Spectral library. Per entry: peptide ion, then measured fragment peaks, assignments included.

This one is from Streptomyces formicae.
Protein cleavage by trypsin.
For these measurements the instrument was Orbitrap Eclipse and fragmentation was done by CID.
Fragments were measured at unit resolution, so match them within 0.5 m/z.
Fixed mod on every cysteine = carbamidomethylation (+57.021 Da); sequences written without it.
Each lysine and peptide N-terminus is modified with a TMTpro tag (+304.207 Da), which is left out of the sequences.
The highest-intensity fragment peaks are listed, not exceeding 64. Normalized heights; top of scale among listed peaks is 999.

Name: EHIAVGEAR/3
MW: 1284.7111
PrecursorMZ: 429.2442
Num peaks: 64
175.0 26 y1
185.1 39
229.0 14
246.1 321 y2
247.1 22
272.1 37
285.7 15
286.2 523 b2++
286.6 73
323.3 45
328.6 79
329.1 16
333.7 16
341.0 198
342.1 26
342.7 621 b3++
343.2 97
358.2 91 y7++ or y3-NH3
358.7 27
364.1 32
369.2 17
372.8 15
375.1 26 y3
377.8 25
378.2 999 b4++
378.7 191
383.6 14
387.2 32
399.1 15
401.2 14
406.3 23 a1
409.0 19
411.1 38
413.4 16
413.8 120
414.3 47
415.2 21
417.3 16
420.2 77
420.6 18
423.2 21
434.3 74 b1
456.3 45 b6++
456.8 17
506.8 15
507.2 15
507.8 49
520.3 18
520.8 248 b7++
521.3 130
531.3 464 y5
532.3 99 y5 13C
564.3 16
564.8 27
565.2 17
565.8 14
570.6 15
571.3 667 b2
572.3 90 b2 13C
602.3 850 y6
602.8 19
603.3 155
715.4 72 y7
716.4 17 y7 13C
Match confidence: 0.99

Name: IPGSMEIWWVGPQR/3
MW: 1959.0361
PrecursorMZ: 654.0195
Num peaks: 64
400.2 410 y3
401.2 50 y3 13C
418.3 214 b1
438.4 35
451.3 85
456.9 39
457.3 999 y4
458.2 158 y4 13C
460.2 86 b6++
464.8 78 y7++
502.2 54
503.2 57
507.4 61
516.8 170 b7++
517.4 108
521.4 59 y8++
522.4 59
538.3 49 y5-H2O
556.3 321 y5
557.3 58 y5 13C
565.2 42
580.4 39
580.9 70
593.3 93
593.9 45
604.9 34
609.7 589 b8++
610.4 163
616.4 70
618.2 102
618.8 99
626.4 71
636.4 199
637.2 38
642.2 47
644.8 46
645.3 59
692.5 76
693.8 31
702.9 605 b9++
703.4 269
725.4 50 y6-NH3
737.4 39
742.4 238 y6
743.4 120 y6 13C
751.8 32
752.4 908 b10++
752.9 679
780.9 326 b11++
781.4 271
786.4 48
790.3 32
813.4 35
872.5 48
873.0 47
919.5 132 b6
928.5 171 y7
929.5 48 y7 13C
1032.6 175 b7
1033.6 63 b7 13C
1086.6 36
1143.6 53
1218.6 91 b8
1219.6 40 b8 13C
Match confidence: 0.99